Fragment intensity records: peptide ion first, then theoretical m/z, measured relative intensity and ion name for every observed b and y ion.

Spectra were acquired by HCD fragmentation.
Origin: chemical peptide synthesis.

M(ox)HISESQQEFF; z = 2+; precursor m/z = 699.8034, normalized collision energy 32
166.086	100	y1+
285.102	61	b2+
313.155	86	y2+
351.150	7	b6++
398.186	81	b3+
415.179	23	b7++
479.208	22	b8++
485.218	25	b4+
543.730	19	b9++
614.260	67	b5+
617.264	22	b10++
626.286	10	y10++
701.292	38	b6+
829.351	54	b7+
957.409	43	b8+
1086.452	56	b9+
1233.521	6	b10+

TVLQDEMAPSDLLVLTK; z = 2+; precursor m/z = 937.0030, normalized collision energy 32
147.113	6	y1+
201.123	44	b2+
248.160	13	y2+
314.207	13	b3+
361.245	18	y3+
442.266	2	b4+
460.313	15	y4+
557.293	4	b5+
573.397	9	y5+
686.336	4	b6+
686.481	12	y6+
888.540	3	y8+
985.593	100	y9+
1056.630	44	y10+
1187.670	25	y11+
1316.713	14	y12+
1431.740	28	y13+
1559.799	5	y14+
1672.883	6	y15+

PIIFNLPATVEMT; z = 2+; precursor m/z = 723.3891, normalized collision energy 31
120.066	37	y1+
211.144	47	b2+
251.106	48	y2+
324.228	25	b3+
471.297	14	b4+
585.340	35	b5+
698.424	100	b6+
748.355	20	y7+
866.513	19	b8+
967.561	28	b9+
1195.672	17	b11+

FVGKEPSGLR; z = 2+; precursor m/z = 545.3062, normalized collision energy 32
175.119	9	y1+
247.144	15	b2+
304.166	4	b3+
345.224	1	y3+
393.727	6	y7++
422.238	34	y8++
432.257	5	y4+
432.261	5	b4+
471.772	21	y9++
529.309	86	y5+
561.303	13	b5+
658.352	47	y6+
658.356	47	b6+
786.447	7	y7+
843.468	100	y8+
942.537	4	y9+

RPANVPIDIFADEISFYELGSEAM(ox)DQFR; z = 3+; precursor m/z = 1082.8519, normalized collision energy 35
175.119	96	y1+
283.140	41	y4++
432.240	29	b8++
450.246	52	y3+
488.782	38	b9++
538.310	62	b5+
562.317	27	b10++
565.273	18	y4+
655.349	28	b12++
719.870	28	b13++
748.446	22	b7+
783.345	39	y6+
863.473	100	b8+
976.557	80	b9+
999.420	29	y8+
1056.442	75	y9+
1123.626	30	b10+
1169.526	45	y10+
1194.663	23	b11+
1309.690	31	b12+
1438.733	35	b13+

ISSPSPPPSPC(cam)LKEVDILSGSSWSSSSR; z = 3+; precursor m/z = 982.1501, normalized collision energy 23
175.119	9	y1+
201.123	8	b2+
262.151	3	y2+
288.155	6	b3+
349.183	6	y3+
385.208	4	b4+
436.215	20	y4+
472.240	28	b5+
523.247	17	y5+
569.293	3	b6+
570.768	5	y11++
666.346	3	b7+
709.326	18	y6+
788.906	10	b15++
796.358	18	y7+
846.419	13	b16++
850.430	8	b9+
862.926	7	y16++
883.390	21	y8+
902.961	16	b17++
940.412	68	y9+
947.483	4	b10+
959.503	13	b18++
1003.019	5	b19++
1027.444	100	y10+
1031.530	3	b20++
1048.010	13	y19++
1075.046	4	b21++
1091.526	5	y20++
1118.562	4	b22++
1140.052	12	y21++
1140.528	64	y11+
1188.579	34	y22++
1220.598	6	b12+
1237.105	73	y23++
1253.612	16	y12+
1329.147	12	y25++
1368.639	19	y13+
1416.179	3	y27++
1467.707	4	y14+
1596.750	3	y15+

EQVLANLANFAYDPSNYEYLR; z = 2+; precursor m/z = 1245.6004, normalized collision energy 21
175.119	14	y1+
258.108	5	b2+
288.203	9	y2+
357.177	13	b3+
451.266	13	y3+
470.261	9	b4+
541.298	15	b5+
580.309	12	y4+
655.341	12	b6+
743.372	10	y5+
768.425	24	b7+
839.462	19	b8+
857.415	6	y6+
944.447	3	y7+
953.505	10	b9+
975.455	2	y16++
1010.974	2	y17++
1041.500	100	y8+
1067.516	7	y18++
1100.573	29	b10+
1117.050	5	y19++
1156.527	67	y9+
1171.611	20	b11+
1319.590	41	y10+
1334.674	19	b12+
1390.627	43	y11+
1449.701	27	b13+
1537.696	16	y12+
1651.739	23	y13+
1722.776	24	y14+
1747.829	1	b16+
1835.860	6	y15+
1910.892	2	b17+
1949.903	10	y16+

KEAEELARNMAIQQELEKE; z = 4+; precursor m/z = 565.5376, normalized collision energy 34
148.060	35	y1+
258.145	9	b2+
276.155	39	y2+
329.182	4	b3+
347.849	1	b9+++
388.195	2	y6++
391.529	1	b10+++
405.198	16	y3+
458.225	1	b4+
464.248	1	b8++
518.282	19	y4+
521.270	39	b9++
538.275	2	b14+++
544.285	1	y9++
558.294	1	y14+++
586.790	32	b10++
609.805	1	y10++
622.309	100	b11++
647.325	13	y5+
678.851	23	b12++
700.351	2	b6+
742.880	7	b13++
775.383	10	y6+
806.909	1	b14++
871.431	4	b15++
903.442	4	y7+
1243.610	3	b11+

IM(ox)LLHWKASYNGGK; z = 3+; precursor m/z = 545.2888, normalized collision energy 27
147.113	11	y1+
204.134	3	y2+
261.127	18	b2+
261.156	3	y3+
374.211	8	b3+
375.199	3	y4+
405.720	2	b6++
412.717	3	y8++
469.768	6	b7++
487.295	6	b4+
505.756	12	y9++
538.262	4	y5+
574.286	29	y10++
624.354	7	b5+
625.294	12	y6+
630.334	3	b10++
630.828	21	y11++
687.370	100	y12++
696.331	30	y7+
715.866	3	b12++
760.888	93	y13++
810.433	3	b6+
824.426	9	y8+
1010.505	7	y9+
1147.564	3	y10+

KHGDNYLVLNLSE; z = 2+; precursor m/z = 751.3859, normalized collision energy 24
148.060	8	y1+
235.092	31	y2+
266.161	6	b2+
348.177	14	y3+
358.162	1	b6++
414.704	3	b7++
438.210	3	b4+
462.219	14	y4+
464.238	10	b8++
520.780	21	b9++
575.304	19	y5+
577.801	100	b10++
634.343	92	b11++
674.372	6	y6+
677.859	45	b12++
715.316	6	b6+
787.456	2	y7+
828.400	21	b7+
927.468	43	b8+
1040.552	34	b9+
1154.595	20	b10+
1236.611	1	y11+
1267.679	10	b11+

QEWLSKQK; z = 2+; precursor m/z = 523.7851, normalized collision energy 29
147.113	34	y1+
258.108	41	b2+
275.171	22	y2+
302.195	3	y5++
395.235	24	y6++
403.266	18	y3+
444.188	15	b3+
459.756	2	y7++
490.298	100	y4+
603.382	61	y5+
789.462	91	y6+
900.457	13	b7+
918.504	16	y7+

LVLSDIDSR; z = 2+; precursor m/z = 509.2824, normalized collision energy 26
175.119	1	y1+
213.160	45	b2+
262.151	8	y2+
326.244	5	b3+
377.178	2	y3+
403.206	11	y7++
413.276	1	b4+
452.740	1	y8++
490.262	5	y4+
528.303	1	b5+
605.289	11	y5+
692.321	36	y6+
756.414	1	b7+
805.405	100	y7+
904.473	5	y8+

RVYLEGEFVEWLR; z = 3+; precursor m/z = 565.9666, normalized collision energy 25
175.119	24	y1+
288.203	10	y2+
351.700	8	y5++
359.698	6	b6++
419.240	7	b3+
424.219	9	b7++
425.235	13	y6++
474.282	40	y3+
497.753	7	b8++
532.324	27	b4+
603.325	100	y4+
661.367	28	b5+
702.393	61	y5+
718.388	28	b6+
847.431	92	b7+
849.462	38	y6+
994.499	44	b8+
1035.526	8	y8+
1093.568	4	b9+

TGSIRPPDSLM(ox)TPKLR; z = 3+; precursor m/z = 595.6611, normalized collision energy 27
159.076	45	b2+
175.119	30	y1+
246.108	12	b3+
257.179	22	y4++
288.203	5	y2+
307.703	15	y5++
381.221	27	y6++
416.298	5	y3+
437.763	12	y7++
456.233	20	b9++
481.279	59	y8++
512.775	20	b10++
513.351	100	y4+
515.294	43	b5+
586.292	54	b11++
614.398	65	y5+
635.845	61	y11++
636.816	11	b12++
713.895	33	y12++
761.434	54	y6+
770.437	32	y13++
805.932	5	b15++
813.953	81	y14++
824.426	41	b8+
842.464	59	y15++
911.458	48	b9+
961.550	6	y8+
1024.542	32	b10+
1272.625	9	b12+